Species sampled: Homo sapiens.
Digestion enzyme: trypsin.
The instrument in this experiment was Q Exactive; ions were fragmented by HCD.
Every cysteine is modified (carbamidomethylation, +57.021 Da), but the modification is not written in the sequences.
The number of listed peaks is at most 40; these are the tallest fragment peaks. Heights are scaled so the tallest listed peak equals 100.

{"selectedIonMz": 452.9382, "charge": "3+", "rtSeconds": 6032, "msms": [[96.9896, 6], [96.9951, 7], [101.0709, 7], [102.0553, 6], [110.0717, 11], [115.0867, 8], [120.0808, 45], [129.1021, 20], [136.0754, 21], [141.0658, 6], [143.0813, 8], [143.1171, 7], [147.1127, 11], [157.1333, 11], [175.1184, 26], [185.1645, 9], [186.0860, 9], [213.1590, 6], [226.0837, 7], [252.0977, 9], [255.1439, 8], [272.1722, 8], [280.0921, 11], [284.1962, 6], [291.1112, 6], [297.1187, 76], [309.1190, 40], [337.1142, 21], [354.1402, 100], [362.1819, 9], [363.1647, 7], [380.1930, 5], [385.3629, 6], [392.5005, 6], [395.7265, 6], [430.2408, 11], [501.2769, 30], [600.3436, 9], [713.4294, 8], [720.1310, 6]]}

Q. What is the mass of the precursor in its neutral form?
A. In daltons, 1355.793, from (m/z − 1.00728) × 3.

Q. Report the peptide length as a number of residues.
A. Residue count: 14.

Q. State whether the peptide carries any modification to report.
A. No.

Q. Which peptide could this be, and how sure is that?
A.
* AAAFLAVLVASAPR (confident, 99%)

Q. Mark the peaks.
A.
  115.0867 a2
  120.0808 imm(F)
  143.0813 b2
  175.1184 y1
  255.1439 y2-NH3
  272.1722 y2
  284.1962 int. LAV
  430.2408 y4
  501.2769 y5
  600.3436 y6
  713.4294 y7